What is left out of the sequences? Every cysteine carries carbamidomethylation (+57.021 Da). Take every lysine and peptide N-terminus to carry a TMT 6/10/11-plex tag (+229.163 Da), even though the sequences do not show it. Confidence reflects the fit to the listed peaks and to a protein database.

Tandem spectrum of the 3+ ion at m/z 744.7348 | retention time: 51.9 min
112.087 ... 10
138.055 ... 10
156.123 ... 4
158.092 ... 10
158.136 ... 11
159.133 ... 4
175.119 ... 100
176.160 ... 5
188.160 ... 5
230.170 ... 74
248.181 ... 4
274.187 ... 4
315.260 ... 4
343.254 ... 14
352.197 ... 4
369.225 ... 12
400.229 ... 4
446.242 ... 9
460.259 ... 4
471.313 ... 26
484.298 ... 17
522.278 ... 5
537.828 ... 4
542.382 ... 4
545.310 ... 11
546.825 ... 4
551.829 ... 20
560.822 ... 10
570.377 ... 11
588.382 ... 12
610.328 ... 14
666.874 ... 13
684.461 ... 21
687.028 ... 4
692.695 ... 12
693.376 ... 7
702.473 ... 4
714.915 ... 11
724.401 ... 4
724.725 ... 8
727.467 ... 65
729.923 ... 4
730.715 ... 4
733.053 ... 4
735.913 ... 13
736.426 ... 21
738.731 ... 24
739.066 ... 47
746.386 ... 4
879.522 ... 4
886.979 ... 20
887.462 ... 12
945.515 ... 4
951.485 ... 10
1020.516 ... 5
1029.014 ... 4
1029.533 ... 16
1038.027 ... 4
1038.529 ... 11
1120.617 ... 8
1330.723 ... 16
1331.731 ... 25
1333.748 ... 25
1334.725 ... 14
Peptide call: SEVAEKPVETEN[Deamidated]ERR [tentative, 45%] or anything else [tentative, 55%]
Observed mass: 2231.183 Da
Fragment annotation: 175.119 [y(1)] | 460.259 [y(3)] | 446.242 [b(2)] | 545.310 [b(3)] | 551.829 [b(6)^2] | 951.485 [b(13)^2] | 1029.533 [b(14)^2] | 158.092 [y(1)-NH3] | 738.731 [p-H2O^3] | 112.087 [imm R-NH3] | 230.170 [cleaved tag] | 739.066 [p-H2O^3 13C]

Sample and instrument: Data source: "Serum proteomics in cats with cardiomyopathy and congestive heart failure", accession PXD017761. Organism: Felis catus. Conditions of this sample: material: serum. Protease for the digest: trypsin. MS instrument: Q Exactive.